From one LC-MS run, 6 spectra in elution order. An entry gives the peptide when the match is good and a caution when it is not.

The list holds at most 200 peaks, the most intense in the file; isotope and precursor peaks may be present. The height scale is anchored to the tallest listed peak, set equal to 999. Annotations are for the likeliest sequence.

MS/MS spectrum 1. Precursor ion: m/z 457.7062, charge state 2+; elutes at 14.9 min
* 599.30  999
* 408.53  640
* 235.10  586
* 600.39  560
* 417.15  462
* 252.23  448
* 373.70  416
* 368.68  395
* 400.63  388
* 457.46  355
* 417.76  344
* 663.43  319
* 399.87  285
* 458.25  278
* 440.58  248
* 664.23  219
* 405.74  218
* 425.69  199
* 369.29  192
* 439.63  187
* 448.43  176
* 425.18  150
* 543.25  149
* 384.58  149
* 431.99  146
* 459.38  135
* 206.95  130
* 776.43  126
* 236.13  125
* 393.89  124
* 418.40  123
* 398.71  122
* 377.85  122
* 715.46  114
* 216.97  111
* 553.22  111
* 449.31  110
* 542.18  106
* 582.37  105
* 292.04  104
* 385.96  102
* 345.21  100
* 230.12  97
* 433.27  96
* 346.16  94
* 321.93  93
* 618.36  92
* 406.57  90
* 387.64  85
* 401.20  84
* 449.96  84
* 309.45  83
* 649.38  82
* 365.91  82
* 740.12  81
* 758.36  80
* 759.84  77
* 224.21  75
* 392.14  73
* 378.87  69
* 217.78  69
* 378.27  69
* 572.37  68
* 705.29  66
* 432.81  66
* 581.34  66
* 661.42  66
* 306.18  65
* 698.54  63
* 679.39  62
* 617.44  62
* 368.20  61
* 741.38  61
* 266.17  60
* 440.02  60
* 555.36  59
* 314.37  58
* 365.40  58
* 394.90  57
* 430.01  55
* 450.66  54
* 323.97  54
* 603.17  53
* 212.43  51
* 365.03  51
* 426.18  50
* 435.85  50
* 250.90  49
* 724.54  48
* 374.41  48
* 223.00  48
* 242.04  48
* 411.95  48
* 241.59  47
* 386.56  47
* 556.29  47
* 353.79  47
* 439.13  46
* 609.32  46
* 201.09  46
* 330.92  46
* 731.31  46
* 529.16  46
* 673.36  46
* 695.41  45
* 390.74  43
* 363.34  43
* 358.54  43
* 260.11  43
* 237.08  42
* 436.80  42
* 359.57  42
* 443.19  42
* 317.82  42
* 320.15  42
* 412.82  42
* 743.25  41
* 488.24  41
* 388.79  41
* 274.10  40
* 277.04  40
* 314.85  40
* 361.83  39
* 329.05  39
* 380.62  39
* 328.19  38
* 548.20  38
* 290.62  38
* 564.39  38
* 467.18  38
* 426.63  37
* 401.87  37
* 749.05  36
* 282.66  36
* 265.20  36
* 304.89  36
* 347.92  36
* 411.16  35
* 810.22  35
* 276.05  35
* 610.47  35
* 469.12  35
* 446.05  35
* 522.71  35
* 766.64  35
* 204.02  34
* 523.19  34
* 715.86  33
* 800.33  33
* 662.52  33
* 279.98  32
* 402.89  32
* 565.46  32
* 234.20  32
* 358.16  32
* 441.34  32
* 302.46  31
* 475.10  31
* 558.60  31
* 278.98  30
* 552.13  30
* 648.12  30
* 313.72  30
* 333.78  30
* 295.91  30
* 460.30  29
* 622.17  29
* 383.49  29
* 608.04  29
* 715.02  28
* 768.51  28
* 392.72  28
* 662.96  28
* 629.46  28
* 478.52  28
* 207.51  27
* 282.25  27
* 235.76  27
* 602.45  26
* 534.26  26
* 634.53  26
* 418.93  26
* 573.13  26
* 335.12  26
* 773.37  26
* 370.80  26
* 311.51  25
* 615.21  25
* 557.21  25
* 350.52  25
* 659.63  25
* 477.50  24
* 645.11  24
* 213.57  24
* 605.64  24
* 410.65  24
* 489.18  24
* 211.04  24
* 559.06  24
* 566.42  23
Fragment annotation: -
Match: none found
Measured neutral mass: 913.398 Da

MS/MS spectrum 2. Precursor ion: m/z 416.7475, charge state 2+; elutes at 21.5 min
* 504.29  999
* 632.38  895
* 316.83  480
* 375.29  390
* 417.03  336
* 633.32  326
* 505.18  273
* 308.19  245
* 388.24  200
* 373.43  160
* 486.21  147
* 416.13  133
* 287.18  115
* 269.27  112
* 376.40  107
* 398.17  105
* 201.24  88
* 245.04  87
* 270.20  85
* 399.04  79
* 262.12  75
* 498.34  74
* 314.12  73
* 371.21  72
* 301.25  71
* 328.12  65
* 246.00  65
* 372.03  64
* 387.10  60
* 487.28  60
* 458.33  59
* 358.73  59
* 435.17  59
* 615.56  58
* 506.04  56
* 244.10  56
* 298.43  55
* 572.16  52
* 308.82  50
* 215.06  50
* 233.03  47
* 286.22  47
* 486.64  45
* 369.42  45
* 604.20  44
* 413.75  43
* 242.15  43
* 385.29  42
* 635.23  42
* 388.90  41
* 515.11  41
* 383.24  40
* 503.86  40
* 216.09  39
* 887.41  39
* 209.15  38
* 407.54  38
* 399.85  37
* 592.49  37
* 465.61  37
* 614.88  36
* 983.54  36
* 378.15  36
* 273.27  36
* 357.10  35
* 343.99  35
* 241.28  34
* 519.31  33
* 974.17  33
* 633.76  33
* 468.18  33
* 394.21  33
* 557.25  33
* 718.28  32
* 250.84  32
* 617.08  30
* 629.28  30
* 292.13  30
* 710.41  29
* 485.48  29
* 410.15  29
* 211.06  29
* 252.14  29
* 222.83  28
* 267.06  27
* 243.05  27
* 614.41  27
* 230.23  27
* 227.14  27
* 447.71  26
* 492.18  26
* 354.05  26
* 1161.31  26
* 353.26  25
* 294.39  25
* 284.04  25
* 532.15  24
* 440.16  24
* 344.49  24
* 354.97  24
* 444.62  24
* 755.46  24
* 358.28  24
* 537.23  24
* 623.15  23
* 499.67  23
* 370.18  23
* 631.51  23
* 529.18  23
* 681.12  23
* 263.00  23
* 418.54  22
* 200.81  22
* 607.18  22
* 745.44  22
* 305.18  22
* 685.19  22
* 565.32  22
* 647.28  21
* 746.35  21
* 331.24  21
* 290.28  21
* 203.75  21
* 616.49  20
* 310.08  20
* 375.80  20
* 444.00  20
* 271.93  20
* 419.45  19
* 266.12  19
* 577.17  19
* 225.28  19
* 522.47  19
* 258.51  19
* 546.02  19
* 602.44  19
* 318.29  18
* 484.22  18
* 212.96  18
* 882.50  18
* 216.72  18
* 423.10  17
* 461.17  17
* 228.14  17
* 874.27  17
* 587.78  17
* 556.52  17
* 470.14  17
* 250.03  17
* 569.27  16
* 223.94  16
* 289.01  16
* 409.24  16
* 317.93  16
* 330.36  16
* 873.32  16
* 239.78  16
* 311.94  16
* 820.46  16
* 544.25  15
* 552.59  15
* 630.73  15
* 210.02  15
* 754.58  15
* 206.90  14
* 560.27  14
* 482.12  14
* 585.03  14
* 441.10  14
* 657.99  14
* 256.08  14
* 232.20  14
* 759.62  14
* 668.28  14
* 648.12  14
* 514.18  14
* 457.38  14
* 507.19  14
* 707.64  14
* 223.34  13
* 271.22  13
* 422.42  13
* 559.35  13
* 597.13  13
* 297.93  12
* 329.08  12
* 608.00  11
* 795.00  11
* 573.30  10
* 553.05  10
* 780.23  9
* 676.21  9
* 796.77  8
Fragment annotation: 201.24: b2, 245.04: y2-NH3, 262.12: y2, 301.25: a3, 316.83: y5(2+), 373.43: y6(2+), 375.29: y3, 458.33: b4, 486.21: y4-H2O, 504.29: y4, 505.18: y4 13C, 614.41: y5-H2O, 632.38: y5, 633.32: y5 13C, 745.44: y6
Match: SLKEISR
Posterior probability: 85%
Competing matches: none
Mass error: -1.2 ppm
Intensity explained: 40%
Bonds covered: 5 of 6
Measured neutral mass: 831.480 Da
Stretches of unproven order: S6-R7

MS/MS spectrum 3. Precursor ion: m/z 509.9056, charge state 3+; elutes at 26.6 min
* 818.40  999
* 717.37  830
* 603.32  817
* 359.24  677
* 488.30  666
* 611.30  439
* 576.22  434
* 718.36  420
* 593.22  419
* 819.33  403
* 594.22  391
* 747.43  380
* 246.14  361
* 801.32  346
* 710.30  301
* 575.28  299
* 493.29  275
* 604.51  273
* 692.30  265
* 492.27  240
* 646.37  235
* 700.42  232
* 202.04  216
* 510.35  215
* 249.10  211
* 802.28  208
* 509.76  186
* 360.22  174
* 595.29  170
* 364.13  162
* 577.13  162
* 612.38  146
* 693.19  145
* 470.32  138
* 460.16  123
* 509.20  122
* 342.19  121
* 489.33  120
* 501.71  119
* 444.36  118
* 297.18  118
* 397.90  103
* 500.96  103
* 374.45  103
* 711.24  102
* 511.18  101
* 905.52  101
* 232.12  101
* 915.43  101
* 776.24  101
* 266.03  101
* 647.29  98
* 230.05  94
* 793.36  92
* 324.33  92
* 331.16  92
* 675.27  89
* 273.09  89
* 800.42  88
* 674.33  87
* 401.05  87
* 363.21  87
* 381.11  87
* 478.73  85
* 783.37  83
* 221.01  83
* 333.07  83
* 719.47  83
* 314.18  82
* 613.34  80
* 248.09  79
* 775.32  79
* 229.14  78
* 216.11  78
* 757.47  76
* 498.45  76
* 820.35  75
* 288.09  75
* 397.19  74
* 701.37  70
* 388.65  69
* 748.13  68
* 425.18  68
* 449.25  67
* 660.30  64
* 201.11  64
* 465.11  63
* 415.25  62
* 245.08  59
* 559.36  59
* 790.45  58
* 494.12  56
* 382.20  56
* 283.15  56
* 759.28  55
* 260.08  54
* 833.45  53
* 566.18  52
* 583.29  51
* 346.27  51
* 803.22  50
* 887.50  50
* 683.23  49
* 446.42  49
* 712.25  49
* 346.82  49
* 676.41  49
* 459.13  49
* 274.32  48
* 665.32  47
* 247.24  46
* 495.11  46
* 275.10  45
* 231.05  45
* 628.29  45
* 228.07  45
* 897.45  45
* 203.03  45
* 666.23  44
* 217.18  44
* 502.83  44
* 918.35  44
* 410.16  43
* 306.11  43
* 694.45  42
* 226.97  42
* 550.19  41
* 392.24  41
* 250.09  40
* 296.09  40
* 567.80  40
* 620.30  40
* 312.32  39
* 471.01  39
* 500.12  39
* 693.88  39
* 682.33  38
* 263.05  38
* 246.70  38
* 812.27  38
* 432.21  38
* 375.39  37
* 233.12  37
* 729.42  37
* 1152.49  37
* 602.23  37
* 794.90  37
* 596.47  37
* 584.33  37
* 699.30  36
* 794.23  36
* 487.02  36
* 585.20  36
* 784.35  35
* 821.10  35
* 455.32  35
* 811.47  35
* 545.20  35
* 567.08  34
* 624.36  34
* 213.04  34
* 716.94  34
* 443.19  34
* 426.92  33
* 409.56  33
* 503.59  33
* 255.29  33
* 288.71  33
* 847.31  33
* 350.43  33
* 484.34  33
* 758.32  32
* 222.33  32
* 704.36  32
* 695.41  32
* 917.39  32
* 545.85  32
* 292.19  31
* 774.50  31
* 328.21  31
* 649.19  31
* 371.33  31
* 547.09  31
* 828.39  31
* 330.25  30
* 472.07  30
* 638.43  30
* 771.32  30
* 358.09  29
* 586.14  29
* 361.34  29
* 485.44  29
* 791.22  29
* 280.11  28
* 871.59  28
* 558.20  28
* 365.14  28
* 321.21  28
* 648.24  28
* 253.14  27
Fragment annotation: -
Match: unknown
Measured neutral mass: 1526.695 Da

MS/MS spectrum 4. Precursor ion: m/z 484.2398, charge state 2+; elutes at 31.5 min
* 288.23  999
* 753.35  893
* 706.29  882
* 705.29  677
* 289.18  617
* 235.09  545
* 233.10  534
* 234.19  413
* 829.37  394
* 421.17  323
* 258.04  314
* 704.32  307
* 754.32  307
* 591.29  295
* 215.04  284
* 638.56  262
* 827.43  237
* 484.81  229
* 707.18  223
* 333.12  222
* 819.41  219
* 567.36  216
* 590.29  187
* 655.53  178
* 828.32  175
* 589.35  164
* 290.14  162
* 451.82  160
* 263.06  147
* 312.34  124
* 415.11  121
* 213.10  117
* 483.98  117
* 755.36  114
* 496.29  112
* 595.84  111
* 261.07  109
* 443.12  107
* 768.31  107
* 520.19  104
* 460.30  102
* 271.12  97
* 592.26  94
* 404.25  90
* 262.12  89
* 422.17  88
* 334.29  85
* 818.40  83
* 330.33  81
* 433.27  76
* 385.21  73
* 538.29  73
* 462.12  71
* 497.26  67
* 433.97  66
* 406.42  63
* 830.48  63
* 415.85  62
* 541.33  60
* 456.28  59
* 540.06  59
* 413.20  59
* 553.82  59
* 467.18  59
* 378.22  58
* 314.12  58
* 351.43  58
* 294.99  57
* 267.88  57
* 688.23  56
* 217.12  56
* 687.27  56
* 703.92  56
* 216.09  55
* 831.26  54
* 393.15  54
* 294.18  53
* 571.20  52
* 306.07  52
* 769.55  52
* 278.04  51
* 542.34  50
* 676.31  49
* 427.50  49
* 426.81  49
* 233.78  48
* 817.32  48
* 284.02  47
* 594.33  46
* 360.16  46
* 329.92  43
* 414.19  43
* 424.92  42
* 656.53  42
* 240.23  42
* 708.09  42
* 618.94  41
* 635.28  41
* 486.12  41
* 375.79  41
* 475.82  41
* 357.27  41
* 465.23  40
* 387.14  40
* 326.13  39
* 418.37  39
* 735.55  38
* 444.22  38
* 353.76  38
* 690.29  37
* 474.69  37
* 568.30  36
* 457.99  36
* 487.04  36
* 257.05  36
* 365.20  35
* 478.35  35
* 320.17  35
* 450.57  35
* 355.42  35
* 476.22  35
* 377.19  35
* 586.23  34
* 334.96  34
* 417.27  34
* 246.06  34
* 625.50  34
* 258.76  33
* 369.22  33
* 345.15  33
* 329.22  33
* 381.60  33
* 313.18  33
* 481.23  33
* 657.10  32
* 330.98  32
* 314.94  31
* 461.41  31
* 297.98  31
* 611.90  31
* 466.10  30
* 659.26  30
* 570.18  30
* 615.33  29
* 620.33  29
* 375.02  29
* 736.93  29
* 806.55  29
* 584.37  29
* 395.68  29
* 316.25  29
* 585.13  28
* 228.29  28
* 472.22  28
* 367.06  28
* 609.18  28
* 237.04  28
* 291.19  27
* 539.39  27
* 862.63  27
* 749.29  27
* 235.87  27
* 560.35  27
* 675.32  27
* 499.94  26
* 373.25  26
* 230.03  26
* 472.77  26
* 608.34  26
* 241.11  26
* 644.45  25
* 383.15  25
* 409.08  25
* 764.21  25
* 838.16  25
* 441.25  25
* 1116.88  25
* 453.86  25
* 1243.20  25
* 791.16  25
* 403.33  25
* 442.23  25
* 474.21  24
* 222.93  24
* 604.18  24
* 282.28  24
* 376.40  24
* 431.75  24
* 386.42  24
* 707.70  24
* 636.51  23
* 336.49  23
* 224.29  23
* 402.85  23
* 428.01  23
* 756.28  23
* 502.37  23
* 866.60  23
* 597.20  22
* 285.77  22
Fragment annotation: 215.04: b2, 330.33: b3, 333.12: y3, 472.22: b5, 496.29: y4, 567.36: y5, 568.30: y5 13C, 635.28: b6, 638.56: y6, 753.35: y7, 754.32: y7 13C
Match: DVDAAYVSK
Posterior probability: 90%
Competing matches: none
Mass error: -0.8 ppm
Intensity explained: 14%
Bonds covered: 5 of 8
Measured neutral mass: 966.465 Da
Stretches of unproven order: D1-V2, V7-K9

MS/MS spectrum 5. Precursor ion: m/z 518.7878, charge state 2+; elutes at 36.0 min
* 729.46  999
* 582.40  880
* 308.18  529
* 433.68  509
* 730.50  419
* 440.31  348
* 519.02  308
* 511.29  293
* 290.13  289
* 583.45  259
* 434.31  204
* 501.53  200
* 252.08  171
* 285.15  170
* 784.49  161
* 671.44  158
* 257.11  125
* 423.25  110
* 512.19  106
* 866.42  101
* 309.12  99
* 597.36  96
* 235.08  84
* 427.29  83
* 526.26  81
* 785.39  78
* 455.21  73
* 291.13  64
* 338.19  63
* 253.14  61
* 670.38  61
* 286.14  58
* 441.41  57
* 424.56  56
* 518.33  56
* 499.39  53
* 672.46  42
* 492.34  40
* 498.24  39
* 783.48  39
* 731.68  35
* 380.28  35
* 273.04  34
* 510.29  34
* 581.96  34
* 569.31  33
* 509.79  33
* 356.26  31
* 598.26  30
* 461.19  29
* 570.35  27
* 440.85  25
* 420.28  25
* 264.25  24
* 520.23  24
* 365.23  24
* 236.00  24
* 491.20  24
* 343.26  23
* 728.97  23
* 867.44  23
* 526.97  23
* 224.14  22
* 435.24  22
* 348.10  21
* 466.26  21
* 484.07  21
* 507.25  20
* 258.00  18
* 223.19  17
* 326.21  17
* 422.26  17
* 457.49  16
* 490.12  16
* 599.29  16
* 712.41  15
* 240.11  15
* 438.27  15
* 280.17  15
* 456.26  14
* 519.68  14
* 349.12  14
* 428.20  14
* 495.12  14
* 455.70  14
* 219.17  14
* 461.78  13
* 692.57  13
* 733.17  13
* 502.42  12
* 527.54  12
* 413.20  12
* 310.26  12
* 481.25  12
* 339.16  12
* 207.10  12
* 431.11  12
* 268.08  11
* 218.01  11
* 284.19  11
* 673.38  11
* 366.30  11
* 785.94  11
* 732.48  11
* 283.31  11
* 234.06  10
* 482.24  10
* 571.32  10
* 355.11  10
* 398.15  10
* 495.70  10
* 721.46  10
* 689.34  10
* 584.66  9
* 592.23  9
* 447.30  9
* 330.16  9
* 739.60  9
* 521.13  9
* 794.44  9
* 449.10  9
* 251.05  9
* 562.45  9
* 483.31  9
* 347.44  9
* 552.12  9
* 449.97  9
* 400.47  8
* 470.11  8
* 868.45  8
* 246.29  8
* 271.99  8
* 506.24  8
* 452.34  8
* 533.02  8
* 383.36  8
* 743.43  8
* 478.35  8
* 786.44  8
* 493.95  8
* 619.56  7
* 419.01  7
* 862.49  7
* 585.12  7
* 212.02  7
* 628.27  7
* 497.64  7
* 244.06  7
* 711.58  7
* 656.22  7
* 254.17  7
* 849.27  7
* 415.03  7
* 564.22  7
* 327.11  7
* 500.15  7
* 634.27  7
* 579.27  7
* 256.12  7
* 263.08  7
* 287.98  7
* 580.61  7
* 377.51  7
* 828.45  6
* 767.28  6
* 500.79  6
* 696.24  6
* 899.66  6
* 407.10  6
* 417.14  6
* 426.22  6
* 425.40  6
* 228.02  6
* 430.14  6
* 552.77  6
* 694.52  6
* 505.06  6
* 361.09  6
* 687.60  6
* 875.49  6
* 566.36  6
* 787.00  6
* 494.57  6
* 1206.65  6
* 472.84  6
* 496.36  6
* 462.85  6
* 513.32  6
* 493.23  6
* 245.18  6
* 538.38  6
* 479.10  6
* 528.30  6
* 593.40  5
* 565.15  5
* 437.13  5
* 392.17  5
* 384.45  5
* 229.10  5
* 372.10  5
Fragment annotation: -
Match: unassigned
Measured neutral mass: 1035.561 Da

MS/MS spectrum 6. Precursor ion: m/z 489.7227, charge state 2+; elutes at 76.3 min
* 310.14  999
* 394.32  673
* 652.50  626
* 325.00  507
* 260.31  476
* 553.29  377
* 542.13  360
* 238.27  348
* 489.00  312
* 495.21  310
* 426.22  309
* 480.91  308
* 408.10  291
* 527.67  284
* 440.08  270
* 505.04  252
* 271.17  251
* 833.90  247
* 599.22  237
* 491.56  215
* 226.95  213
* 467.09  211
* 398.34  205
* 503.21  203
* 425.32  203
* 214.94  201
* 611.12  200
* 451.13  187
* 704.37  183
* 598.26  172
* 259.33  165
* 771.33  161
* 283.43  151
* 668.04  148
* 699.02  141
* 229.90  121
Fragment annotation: -
Match: unassigned
Measured neutral mass: 977.431 Da

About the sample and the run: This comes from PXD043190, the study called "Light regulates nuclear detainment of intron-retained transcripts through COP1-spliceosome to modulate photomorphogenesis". The material is from Arabidopsis thaliana. The sample: genotype: DCS6 overexpression (YFP tag); treatment: immunoprecipitation bait DCS6 (YFP tag). The digesting enzyme was trypsin. Which instrument and fragmentation? Orbitrap Fusion and HCD. The fragment scans are low resolution (about ±0.5 m/z).